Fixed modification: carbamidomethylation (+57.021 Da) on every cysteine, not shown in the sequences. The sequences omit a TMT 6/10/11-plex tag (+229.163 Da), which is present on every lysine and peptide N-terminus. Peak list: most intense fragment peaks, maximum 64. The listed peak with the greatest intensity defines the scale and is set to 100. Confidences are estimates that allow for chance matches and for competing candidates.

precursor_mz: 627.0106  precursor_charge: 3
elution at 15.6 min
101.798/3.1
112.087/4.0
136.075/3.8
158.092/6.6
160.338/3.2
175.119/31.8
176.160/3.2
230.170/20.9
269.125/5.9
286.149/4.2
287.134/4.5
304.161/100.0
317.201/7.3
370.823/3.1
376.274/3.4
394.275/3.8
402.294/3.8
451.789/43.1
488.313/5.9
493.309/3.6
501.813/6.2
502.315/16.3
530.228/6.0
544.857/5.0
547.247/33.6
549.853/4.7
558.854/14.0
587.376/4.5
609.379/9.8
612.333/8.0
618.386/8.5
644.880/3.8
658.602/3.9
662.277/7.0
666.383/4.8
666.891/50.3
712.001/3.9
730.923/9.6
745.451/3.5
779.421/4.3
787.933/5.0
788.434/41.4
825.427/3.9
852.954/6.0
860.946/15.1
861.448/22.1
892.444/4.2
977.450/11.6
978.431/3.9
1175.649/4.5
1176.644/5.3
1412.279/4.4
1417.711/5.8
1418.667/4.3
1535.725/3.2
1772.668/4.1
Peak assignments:
175.119 → y1
304.161 → y2
547.247 → y4
662.277 → y5
977.450 → y8
317.201 → b1
394.275 → b3++
451.789 → b4++
502.315 → b5++
558.854 → b6++
609.379 → b7++
666.891 → b8++
730.923 → b9++
788.434 → b10++
852.954 → b11++
158.092 → y1-NH3
286.149 → y2-H2O
287.134 → y2-NH3
493.309 → b5-H2O++
549.853 → b6-H2O++
402.294 → a2
112.087 → imm(R-NH3)
230.170 → intact tag
Shortlist:
1. SIKDTITN[+0.9840]QDER	99%
PTMs: deamidation on N8; Calculated monoisotopic mass: 1878.0100 Da; Error: -0.0 ppm; Explained intensity: 71%; Backbone bonds with an ion: 10 of 11; Neutral mass: 1878.010 Da; Residues the ladder does not order: I2-K3

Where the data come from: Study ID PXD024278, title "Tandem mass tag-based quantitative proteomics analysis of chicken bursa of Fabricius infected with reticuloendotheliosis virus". Sample origin: Gallus gallus. Cleavage enzyme: trypsin. The measurements used Q Exactive Plus as the mass spectrometer and HCD for fragmentation.